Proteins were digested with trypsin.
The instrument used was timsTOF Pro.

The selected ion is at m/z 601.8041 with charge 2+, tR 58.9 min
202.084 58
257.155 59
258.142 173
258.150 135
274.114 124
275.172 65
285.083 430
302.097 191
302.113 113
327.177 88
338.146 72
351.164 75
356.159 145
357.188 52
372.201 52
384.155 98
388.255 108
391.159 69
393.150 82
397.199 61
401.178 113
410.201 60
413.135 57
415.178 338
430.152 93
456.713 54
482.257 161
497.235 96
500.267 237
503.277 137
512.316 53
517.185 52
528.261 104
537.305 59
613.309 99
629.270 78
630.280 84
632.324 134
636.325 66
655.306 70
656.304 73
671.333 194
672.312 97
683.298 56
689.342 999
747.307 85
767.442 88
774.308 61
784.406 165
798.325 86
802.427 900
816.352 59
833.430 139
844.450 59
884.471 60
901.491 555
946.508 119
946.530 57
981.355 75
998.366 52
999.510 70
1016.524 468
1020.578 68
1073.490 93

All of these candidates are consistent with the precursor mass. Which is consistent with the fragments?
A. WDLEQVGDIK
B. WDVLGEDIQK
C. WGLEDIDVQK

B = WDVLGEDIQK. The b and y ions that match come to 4 for A, 10 for B and 3 for C.

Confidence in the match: secure, 99%
Fragment assignments: 275.172 y2; 388.255 y3; 503.277 y4; 632.324 y5; 689.342 y6; 802.427 y7; 901.491 y8; 1016.524 y9; 302.113 b2; 401.178 b3; 258.142 y2-17; 671.333 y6-18; 672.312 y6-17; 784.406 y7-18; 884.471 y8-17; 999.510 y9-17; 274.114 a2; 302.097 internal GED; 415.178 internal LGED